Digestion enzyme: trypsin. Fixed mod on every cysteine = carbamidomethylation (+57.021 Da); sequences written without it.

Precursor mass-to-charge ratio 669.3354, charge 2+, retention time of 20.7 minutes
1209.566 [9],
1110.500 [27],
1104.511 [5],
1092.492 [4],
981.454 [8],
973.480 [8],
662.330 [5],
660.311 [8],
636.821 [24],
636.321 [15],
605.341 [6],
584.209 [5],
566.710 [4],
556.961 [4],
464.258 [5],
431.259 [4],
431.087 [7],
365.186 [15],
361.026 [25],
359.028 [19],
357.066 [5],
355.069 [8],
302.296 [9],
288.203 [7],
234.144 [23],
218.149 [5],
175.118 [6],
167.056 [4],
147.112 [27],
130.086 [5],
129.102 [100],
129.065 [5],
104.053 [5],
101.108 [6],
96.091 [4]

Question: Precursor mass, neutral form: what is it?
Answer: The neutral mass is 1336.656 Da, from (m/z − 1.00728) × 2.

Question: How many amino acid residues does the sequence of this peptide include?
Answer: 12 amino acid residues.

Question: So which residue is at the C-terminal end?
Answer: K = lysine.

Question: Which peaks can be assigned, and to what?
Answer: y1 +K at 147.112 | y2 +S at 234.144 | y3 +M at 365.186 | y4 +V at 464.258 | y9 at 981.454 | y10 +E at 1110.500 | y11 +V at 1209.566 | b9 at 973.480 | b10 +M at 1104.511 | y1-H2O at 129.102 | y1-NH3 at 130.086 | y10-H2O at 1092.492 | a1 at 101.108 | imm M at 104.053

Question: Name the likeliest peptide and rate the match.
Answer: KVEEESTAVMSK
Confidence: firm